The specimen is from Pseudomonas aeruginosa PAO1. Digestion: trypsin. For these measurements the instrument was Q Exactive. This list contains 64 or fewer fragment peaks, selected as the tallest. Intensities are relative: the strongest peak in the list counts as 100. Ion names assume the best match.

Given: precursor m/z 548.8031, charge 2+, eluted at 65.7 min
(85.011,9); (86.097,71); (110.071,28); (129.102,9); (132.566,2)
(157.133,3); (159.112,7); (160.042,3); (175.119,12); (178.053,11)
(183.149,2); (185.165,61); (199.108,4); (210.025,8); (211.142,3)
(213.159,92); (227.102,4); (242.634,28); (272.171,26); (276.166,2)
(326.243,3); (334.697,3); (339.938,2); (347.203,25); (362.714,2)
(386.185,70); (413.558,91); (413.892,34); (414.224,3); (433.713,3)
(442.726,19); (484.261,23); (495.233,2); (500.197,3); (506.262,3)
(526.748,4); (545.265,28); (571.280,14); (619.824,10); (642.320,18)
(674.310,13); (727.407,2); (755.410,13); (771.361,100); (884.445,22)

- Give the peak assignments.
  y7: 771.36
b2: 213.16
Imm-L/I: 86.10
y7 2+: 386.19
a2: 185.17
y5: 545.27
y2: 272.17
y8: 884.45
y8 2+: 442.73
y6: 674.31
y1: 175.12
internal PE: 227.10
internal PE-CO: 199.11
b3: 326.24
internal PEGSE: 500.20
internal LP: 211.14
internal LP-CO: 183.15

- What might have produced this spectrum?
  IVLPEGSEPR (confidence 99%)

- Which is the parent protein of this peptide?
  Phosphate acetyltransferase (pta, Q9I5A5), residues 395 to 404.

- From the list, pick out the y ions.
  y1, y2, y5, y6, y7 and y8.

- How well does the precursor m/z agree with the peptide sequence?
  The theoretical value, m/z 548.8035, yields a relative error of -0.7 ppm.